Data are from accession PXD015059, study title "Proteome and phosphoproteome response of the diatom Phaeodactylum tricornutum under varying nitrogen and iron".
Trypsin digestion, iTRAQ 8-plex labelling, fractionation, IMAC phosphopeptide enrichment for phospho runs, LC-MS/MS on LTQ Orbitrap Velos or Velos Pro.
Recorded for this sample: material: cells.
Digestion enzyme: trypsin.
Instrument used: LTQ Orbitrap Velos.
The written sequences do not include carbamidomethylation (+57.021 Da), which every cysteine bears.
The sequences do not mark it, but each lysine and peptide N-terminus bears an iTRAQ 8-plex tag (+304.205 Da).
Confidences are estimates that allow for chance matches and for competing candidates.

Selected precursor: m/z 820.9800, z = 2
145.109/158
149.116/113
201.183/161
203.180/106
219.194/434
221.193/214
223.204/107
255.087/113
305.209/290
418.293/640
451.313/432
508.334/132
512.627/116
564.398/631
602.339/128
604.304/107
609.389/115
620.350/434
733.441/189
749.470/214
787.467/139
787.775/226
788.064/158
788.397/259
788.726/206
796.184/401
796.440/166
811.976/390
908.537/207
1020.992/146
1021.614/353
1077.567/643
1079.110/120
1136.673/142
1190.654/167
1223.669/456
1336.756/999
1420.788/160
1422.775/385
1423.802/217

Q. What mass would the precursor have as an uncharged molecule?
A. It comes to 1639.945 Da, via (m/z − 1.00728) × 2.

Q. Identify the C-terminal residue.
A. It is lysine (K).

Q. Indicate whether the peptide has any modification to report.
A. Nope.

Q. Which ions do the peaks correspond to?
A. 451.31 y1 +K; 564.40 y2 +L; 908.54 y5 +QTD; 1021.61 y6 +I; 1223.67 y8 +SD; 418.29 b1 +L; 620.35 b3 +SD; 733.44 b4 +I; 1077.57 b7 +QTD; 1190.65 b8 +L; 602.34 b3-18; 811.98 parent-18^2+; 305.21 intact tag

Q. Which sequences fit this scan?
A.
1. LSDIQTDLK, near certain

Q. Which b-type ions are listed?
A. b1, b3, b4, b7 and b8.